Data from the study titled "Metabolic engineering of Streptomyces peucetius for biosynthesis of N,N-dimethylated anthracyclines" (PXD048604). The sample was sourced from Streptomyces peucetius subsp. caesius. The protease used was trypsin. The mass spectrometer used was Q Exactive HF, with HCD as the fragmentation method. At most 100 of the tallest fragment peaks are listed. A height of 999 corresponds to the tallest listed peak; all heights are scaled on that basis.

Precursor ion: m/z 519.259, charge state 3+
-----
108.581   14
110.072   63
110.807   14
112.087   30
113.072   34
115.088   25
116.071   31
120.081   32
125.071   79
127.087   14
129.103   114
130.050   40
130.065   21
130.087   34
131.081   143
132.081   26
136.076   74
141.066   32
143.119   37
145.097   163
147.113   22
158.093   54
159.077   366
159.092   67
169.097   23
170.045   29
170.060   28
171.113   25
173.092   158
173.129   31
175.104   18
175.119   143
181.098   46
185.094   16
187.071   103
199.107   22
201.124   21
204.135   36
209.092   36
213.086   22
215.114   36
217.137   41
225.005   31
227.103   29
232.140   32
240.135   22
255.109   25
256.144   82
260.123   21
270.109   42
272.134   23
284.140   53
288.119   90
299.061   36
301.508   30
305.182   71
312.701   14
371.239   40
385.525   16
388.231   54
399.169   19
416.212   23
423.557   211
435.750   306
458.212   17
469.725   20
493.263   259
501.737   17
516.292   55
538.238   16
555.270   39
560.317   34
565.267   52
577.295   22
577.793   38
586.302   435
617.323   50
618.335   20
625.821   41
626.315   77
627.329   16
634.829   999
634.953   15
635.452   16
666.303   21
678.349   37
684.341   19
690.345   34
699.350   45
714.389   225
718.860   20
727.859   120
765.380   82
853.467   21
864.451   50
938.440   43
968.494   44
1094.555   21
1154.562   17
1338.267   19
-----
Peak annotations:
- 175.12: y1
- 232.14: y2
- 388.23: y4
- 516.29: y6
- 714.39: y8
- 435.75: y9^2+
- 493.26: y10^2+
- 586.30: y11^2+
- 634.83: y12^2+
- 423.56: y12^3+
- 699.35: y13^2+
- 727.86: y14^2+
- 159.08: b2
- 288.12: b3
- 158.09: y1-NH3
- 215.11: y2-NH3
- 853.47: y9-NH3
- 968.49: y10-NH3
- 1154.56: y11-NH3
- 577.30: y11-H2O^2+
- 577.79: y11-NH3^2+
- 625.82: y12-H2O^2+
- 626.32: y12-NH3^2+
- 690.35: y13-H2O^2+
- 718.86: y14-H2O^2+
- 141.07: b2-H2O
- 270.11: b3-H2O
- 131.08: a2
- 260.12: a3
- 171.11: internal-PT-CO
- 181.10: internal-PT-H2O
- 187.07: internal-GE
- 199.11: internal-PT
- 209.09: internal-EP-H2O
- 227.10: internal-EP
- 256.14: internal-PW-CO
- 272.13: internal-DR
- 284.14: internal-PW
- 399.17: internal-PWD
- 458.21: internal-WDR
- 555.27: internal-PWDR
- 112.09: R-NH3 immonium
- 159.09: W immonium
Possible identities:
#1 TGEPWDRPTGAGVGR (confidence 99%)
Chemical formula: C66H102N22O22 | Calculated mass: 1554.7539 Da | Share of listed intensity explained: 68% | Bond coverage: 11 of 14 | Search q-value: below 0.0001 | Protein: Phosphoglucosamine mutase (glmM, A0ABY6ID33) | Location: 140-154 | Taxon: Streptomyces peucetius | Measured neutral mass: 1554.755 Da